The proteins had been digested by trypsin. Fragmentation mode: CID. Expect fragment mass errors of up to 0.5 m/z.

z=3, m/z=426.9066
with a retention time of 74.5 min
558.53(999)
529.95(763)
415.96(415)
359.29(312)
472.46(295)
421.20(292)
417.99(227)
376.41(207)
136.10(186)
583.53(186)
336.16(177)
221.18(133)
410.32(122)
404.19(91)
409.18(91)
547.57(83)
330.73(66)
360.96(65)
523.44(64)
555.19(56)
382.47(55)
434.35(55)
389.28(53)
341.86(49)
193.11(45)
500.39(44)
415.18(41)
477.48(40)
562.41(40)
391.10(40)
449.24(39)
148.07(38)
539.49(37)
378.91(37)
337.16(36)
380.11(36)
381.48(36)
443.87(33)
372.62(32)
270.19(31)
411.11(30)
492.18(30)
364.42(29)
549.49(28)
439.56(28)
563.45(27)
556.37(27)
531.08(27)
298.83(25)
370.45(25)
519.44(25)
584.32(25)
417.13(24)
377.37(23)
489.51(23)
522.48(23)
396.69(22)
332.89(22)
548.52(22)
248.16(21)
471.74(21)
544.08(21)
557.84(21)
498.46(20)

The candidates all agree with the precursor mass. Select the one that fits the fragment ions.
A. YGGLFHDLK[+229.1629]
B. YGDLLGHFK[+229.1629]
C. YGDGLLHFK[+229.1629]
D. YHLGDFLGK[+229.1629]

The answer is B, YGDLLGHFK[+229.1629].

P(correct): 99%
Identified fragments: 136.10: immonium Y, 221.18: b2, 336.16: b3, 359.29: y4²⁺, 376.41: y1, 377.37: y1 M+1, 415.96: y5²⁺, 421.20: prec-H2O³⁺, 449.24: b4, 472.46: y6²⁺, 523.44: y2, 529.95: y7²⁺, 558.53: y8²⁺, 562.41: b5